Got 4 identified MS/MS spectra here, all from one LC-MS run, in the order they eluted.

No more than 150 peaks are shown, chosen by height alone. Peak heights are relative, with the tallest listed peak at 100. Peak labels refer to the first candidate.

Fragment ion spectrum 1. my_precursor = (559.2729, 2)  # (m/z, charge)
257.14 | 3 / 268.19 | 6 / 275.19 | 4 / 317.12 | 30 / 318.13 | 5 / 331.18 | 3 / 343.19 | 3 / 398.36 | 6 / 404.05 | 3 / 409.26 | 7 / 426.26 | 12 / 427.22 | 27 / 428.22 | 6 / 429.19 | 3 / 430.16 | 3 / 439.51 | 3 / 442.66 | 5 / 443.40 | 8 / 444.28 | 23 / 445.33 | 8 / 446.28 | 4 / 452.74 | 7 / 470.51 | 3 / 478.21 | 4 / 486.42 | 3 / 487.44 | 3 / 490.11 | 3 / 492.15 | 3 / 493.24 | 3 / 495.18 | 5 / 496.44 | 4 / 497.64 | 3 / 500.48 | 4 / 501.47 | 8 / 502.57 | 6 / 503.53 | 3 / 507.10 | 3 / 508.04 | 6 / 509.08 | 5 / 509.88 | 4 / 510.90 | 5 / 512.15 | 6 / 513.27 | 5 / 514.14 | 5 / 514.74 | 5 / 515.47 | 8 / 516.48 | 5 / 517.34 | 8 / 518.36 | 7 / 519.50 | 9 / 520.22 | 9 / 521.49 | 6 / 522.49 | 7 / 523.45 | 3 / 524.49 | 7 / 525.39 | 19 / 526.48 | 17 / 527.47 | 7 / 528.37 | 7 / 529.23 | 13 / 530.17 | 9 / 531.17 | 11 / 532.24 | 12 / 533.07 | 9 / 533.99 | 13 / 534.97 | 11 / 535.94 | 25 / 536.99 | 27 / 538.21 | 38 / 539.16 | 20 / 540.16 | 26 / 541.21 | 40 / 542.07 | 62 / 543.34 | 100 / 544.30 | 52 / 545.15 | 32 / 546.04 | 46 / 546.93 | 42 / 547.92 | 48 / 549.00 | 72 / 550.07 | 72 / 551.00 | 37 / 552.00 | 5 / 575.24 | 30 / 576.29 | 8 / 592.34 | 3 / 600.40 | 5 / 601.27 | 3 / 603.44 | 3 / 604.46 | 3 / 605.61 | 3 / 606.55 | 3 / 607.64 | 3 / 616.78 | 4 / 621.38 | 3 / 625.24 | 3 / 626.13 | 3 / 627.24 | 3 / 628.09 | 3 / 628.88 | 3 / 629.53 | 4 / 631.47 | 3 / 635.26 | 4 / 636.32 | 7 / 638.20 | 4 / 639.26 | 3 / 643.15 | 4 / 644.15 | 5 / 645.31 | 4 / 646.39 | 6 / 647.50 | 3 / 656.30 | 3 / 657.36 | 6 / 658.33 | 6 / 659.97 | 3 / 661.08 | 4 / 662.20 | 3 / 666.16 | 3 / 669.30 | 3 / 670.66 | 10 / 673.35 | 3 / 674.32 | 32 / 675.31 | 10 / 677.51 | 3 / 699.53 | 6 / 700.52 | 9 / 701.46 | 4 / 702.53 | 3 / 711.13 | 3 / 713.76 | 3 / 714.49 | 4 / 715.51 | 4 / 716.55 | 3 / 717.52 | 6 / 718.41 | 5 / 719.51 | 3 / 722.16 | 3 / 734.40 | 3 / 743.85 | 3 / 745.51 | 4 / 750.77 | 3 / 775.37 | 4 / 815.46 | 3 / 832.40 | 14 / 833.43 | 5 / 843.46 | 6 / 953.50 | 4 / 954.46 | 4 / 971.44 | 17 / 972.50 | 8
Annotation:
| m/z | ion |
|---|---|
| 543.34 | b6 |
| 550.07 | p-H2O(2+) |
| 674.32 | y6 |
| 575.24 | y5 |
| 444.28 | b5 |
| 525.39 | b6-H2O |
| 971.44 | b10 |
| 832.40 | y8 |
| 426.26 | b5-H2O |
| 675.31 | y6 isotope |
| 972.50 | b10 isotope |
| 576.29 | y5 isotope |
| 445.33 | b5 isotope |
| 268.19 | b3-H2O |
| 843.46 | b9 |
| 833.43 | y8 isotope |
| 600.40 | b7 |
| 953.50 | b10-H2O |
| 275.19 | y2 |
| 775.37 | y7 |
| 656.30 | y6-H2O |
| 343.19 | b4 |
ID: ATIGTVGNEQQ [strong]

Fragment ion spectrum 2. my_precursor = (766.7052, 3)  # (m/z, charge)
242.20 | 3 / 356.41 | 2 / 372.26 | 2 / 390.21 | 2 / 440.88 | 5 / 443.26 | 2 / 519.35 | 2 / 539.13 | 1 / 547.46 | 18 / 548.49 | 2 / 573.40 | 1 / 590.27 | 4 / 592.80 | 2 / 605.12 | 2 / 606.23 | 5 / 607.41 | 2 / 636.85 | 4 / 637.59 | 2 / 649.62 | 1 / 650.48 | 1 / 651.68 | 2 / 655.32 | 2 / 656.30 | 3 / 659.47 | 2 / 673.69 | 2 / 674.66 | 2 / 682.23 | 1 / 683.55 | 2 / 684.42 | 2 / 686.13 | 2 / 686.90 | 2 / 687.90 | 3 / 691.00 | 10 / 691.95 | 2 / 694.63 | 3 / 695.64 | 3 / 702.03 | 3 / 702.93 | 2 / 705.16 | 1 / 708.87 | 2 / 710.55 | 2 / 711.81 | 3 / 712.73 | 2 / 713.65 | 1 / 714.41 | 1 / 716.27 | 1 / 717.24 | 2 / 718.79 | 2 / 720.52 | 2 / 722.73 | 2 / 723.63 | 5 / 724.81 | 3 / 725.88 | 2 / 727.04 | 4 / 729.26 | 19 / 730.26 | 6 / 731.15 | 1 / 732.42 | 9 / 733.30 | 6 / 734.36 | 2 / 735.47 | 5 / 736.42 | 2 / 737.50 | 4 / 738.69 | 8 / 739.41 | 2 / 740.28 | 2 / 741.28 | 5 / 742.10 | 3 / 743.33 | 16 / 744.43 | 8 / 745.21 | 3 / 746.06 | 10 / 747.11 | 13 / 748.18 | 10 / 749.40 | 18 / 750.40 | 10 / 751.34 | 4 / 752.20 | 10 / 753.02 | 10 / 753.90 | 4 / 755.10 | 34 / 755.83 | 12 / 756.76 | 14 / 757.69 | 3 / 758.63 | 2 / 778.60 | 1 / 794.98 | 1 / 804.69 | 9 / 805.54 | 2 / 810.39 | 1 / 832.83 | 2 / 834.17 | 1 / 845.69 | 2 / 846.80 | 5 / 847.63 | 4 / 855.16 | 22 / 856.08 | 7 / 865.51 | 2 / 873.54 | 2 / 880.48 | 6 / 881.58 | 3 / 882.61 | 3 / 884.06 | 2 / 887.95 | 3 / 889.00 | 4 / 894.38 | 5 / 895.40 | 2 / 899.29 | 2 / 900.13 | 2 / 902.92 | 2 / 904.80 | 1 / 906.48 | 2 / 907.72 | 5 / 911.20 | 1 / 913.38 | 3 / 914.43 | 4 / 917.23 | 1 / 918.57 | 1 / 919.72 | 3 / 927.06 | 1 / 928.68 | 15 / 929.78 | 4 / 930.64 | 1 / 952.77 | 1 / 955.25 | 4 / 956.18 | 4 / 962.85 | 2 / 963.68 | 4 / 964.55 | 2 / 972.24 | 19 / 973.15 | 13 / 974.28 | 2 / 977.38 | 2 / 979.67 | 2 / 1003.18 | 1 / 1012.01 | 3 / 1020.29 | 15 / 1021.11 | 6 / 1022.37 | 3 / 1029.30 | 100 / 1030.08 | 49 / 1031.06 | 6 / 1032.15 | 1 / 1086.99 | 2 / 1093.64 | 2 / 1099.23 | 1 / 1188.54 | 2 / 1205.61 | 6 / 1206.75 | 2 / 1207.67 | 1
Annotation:
| m/z | ion |
|---|---|
| 1029.30 | y18(2+) |
| 855.16 | y15(2+) |
| 729.26 | y19(3+) |
| 972.24 | y17(2+) |
| 547.46 | y9(2+) |
| 743.33 | y6 |
| 928.68 | y16(2+) |
| 747.11 | y13(2+) |
| 691.00 | y12(2+) |
| 804.69 | y14(2+) |
| 744.43 | y6 isotope |
| 880.48 | y7 |
| 1205.61 | b11 |
| 606.23 | y5 |
| 590.27 | b5 |
| 242.20 | b2 |
| 881.58 | y7 isotope |
| 1206.75 | b11 isotope |
| 443.26 | b4 |
| 607.41 | y5 isotope |
ID: LKNSFTNLATDNVHHSENTR [strong]

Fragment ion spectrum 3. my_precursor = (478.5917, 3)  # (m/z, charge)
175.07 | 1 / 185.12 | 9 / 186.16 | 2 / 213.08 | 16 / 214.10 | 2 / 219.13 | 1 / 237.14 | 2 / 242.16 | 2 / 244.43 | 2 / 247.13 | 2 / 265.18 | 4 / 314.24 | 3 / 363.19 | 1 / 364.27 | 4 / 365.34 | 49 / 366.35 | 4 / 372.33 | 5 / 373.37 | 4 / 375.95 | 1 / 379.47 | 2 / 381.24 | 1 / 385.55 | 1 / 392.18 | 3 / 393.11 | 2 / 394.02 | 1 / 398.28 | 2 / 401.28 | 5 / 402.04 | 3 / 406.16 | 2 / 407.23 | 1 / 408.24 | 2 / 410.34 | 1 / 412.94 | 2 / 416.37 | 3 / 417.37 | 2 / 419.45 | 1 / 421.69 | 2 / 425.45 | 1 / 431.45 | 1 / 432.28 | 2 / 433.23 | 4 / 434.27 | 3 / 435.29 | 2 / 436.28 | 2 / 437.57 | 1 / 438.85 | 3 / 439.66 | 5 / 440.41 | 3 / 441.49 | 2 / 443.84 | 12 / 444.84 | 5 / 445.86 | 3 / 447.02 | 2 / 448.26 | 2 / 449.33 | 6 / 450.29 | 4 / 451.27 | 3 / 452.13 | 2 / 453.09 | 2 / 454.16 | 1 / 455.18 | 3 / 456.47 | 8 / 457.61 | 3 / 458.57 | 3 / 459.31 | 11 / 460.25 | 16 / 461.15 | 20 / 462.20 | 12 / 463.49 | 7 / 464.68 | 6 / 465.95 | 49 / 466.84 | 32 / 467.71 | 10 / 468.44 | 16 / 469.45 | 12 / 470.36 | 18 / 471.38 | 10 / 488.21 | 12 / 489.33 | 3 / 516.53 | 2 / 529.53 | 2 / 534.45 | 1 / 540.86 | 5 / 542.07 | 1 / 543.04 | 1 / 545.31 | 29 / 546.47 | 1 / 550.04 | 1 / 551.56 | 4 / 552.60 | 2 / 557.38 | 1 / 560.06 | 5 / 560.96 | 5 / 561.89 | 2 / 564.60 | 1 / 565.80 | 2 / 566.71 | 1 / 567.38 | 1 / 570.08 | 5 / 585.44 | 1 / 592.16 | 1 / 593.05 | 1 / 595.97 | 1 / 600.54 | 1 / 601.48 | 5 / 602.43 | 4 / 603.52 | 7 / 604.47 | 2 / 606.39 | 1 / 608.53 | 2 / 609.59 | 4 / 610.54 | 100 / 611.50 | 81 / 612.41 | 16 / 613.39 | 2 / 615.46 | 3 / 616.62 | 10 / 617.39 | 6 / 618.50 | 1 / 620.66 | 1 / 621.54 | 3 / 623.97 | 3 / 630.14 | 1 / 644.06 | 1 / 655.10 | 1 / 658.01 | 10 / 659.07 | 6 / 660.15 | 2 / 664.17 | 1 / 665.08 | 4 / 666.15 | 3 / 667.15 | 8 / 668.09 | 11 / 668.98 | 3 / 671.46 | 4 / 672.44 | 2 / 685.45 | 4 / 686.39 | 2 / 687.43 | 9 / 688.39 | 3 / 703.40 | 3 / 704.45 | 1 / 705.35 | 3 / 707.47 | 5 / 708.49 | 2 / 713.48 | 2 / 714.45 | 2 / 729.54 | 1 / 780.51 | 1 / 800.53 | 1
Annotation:
| m/z | ion |
|---|---|
| 610.54 | y11(2+) |
| 365.34 | b7(2+) |
| 470.36 | y4-NH3 |
| 668.09 | y12(2+) |
| 705.35 | y6 |
| 398.28 | b4 |
ID: VNPSLFAMSNVRV [strong]

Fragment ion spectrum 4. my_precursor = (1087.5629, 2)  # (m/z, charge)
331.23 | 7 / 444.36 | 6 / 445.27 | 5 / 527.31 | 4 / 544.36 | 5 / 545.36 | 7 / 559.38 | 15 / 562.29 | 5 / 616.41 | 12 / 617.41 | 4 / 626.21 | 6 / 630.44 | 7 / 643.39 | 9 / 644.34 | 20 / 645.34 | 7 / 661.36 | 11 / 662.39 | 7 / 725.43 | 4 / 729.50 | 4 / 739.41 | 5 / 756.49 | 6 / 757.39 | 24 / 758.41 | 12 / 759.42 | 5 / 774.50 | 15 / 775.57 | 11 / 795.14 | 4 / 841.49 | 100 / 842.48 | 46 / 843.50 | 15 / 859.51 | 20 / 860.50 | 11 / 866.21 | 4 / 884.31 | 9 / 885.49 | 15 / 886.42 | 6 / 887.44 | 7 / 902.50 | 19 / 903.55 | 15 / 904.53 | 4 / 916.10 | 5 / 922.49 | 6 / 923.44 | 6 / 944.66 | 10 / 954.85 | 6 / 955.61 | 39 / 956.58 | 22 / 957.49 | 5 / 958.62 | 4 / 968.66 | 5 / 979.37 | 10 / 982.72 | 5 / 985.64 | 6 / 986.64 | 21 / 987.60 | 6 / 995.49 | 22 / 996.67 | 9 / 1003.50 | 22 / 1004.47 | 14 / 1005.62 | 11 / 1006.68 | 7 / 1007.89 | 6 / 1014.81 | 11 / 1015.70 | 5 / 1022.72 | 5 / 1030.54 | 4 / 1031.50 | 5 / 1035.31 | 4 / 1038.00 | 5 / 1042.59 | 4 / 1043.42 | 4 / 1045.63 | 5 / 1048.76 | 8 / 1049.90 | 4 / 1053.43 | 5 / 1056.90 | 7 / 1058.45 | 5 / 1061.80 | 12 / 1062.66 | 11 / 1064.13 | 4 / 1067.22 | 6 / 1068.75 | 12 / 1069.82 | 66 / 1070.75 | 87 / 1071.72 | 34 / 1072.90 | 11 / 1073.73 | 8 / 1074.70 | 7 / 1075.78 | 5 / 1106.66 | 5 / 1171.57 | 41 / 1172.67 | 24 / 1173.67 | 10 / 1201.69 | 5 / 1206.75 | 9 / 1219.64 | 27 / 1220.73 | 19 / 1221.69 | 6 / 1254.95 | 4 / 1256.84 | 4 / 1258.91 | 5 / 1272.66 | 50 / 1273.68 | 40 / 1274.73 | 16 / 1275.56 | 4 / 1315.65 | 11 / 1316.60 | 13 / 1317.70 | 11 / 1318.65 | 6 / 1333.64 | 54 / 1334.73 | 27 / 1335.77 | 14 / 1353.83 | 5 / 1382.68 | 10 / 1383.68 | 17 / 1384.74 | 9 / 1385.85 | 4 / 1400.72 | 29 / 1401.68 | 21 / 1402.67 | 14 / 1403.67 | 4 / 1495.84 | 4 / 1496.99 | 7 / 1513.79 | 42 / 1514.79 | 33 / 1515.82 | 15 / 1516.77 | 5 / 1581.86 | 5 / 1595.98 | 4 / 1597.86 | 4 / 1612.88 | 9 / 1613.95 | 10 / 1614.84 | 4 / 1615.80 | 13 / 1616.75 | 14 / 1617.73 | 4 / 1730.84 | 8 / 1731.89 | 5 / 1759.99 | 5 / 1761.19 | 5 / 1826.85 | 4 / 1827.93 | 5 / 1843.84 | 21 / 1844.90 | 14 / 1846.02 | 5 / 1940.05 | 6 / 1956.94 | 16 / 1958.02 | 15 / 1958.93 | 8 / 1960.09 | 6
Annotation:
| m/z | ion |
|---|---|
| 841.49 | y8 |
| 1070.75 | y10 |
| 1333.64 | b13 |
| 1272.66 | y12 |
| 842.48 | y8 isotope |
| 1513.79 | y14 |
| 1171.57 | y11 |
| 1273.68 | y12 isotope |
| 955.61 | y9 |
| 1071.72 | y10 isotope |
| 1514.79 | y14 isotope |
| 1400.72 | y13 |
| 1219.64 | b12 |
| 1334.73 | b13 isotope |
| 757.39 | b8-NH3 |
| 1172.67 | y11 isotope |
| 1003.50 | b10 |
| 995.49 | y19(2+) |
| 956.58 | y9 isotope |
| 1843.84 | b18 |
| 1401.68 | y13 isotope |
| 644.34 | b7-NH3 |
| 1220.73 | b12 isotope |
| 902.50 | b9 |
| 1383.68 | y13-NH3 |
| 1956.94 | b19 |
| 774.50 | b8 |
| 559.38 | y5 |
| 885.49 | b9-NH3 |
| 1958.02 | b19 isotope |
| 1616.75 | b16 isotope |
| 1844.90 | b18 isotope |
| 1004.47 | b10 isotope |
| 1615.80 | b16 |
| 1316.60 | b13-NH3 |
| 758.41 | b8-NH3 isotope |
| 1315.65 | b13-H2O |
| 661.36 | b7 |
| 1317.70 | b13-NH3 isotope |
| 944.66 | y18(2+) |
| 1613.95 | y15 isotope |
| 1382.68 | y13-H2O |
| 643.39 | b7-H2O |
| 1612.88 | y15 |
| 1384.74 | y13-NH3 isotope |
| 1730.84 | b17 |
| 545.36 | b6-NH3 |
| 645.34 | b7-NH3 isotope |
| 630.44 | y6 |
| 331.23 | y3 |
| 886.42 | b9-NH3 isotope |
| 444.36 | y4 |
| 756.49 | b8-H2O |
| 1940.05 | b19-NH3 |
| 544.36 | b6-H2O |
| 1759.99 | y16 |
| 1731.89 | b17 isotope |
| 1827.93 | b18-NH3 isotope |
| 916.10 | y17(2+) |
| 562.29 | b6 |
| 1201.69 | b12-H2O |
| 1495.84 | y14-H2O |
| 1030.54 | y20(2+) |
| 1597.86 | b16-H2O |
| 1826.85 | b18-NH3 |
ID: NATGAFVLQTTDNPNADIIAK [very strong]

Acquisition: The study's record names Streptococcus agalactiae FSL S3-026 and Streptococcus dysgalactiae subsp. equisimilis SK1249. The study examines how the multidomain architecture of the Streptococcus dysgalactiae phage endolysin PlySK1249 (amidase, LysM binding and CHAP endopeptidase domains) contributes to lysis and how host cell wall proteases cleave it. LC-MS/MS was used for three purposes: peptidoglycan digests from the full enzyme and truncated constructs, gel bands of proteolysed endolysin, and size-exclusion fractions of a cell wall protein extract, to identify the proteases. The sample was digested using trypsin. Fragment m/z values are accurate only to about 0.5.